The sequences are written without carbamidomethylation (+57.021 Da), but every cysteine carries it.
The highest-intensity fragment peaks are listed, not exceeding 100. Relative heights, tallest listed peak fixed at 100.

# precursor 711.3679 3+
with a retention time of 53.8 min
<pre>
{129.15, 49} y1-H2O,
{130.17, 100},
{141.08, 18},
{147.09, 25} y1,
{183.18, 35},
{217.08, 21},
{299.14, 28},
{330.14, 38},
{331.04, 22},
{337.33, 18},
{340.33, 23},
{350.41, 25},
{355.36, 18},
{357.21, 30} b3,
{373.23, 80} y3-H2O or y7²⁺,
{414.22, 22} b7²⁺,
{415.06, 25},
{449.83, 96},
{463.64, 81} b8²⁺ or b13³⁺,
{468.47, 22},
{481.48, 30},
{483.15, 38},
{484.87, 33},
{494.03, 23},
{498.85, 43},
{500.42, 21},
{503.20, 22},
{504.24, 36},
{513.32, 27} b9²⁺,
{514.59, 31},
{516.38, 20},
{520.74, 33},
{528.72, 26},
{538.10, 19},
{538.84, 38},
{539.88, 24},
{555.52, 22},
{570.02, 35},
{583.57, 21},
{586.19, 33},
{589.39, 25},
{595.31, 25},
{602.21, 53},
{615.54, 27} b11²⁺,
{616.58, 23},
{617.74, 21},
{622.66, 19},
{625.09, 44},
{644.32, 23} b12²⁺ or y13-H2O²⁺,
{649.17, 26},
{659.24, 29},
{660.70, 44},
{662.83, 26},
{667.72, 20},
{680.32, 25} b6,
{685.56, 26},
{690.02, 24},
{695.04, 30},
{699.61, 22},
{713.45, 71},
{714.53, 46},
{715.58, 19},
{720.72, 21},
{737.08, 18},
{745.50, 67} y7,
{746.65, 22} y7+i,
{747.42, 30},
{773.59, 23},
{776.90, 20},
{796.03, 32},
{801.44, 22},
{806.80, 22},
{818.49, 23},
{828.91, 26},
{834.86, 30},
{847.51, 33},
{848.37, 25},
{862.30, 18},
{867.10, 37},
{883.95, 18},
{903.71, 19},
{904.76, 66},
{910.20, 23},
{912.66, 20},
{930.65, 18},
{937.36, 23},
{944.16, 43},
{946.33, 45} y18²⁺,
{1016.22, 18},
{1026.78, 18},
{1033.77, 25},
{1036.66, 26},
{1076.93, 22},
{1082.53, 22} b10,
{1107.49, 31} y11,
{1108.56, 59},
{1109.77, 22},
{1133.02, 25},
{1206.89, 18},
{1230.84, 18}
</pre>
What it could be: {"LKDVSHM[+15.9949]VVGFGTPGEAMLK": "very high"}
Modified residues: oxidation on M7 | Chemical formula: C94H154N24O28S2 | Calculated monoisotopic mass: 2131.0806 Da | Explained intensity: 19% | Backbone bonds with an ion: 9 of 19 | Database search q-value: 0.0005

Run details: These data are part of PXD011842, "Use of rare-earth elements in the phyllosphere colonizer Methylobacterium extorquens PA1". Species: Methylorubrum extorquens PA1. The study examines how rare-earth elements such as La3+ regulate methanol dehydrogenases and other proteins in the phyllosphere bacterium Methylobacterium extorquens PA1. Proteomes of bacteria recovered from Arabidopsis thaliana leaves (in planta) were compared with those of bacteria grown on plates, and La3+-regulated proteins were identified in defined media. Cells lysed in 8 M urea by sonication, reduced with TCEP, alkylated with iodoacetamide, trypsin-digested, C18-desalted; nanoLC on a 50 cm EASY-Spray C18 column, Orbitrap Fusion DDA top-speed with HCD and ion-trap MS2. Experimental condition: strain: PA1; material: bacterial cells. Proteins were proteolysed with trypsin. Instrument used: Orbitrap Fusion. Fragmentation used: HCD. The fragment scans are low resolution (about ±0.5 m/z).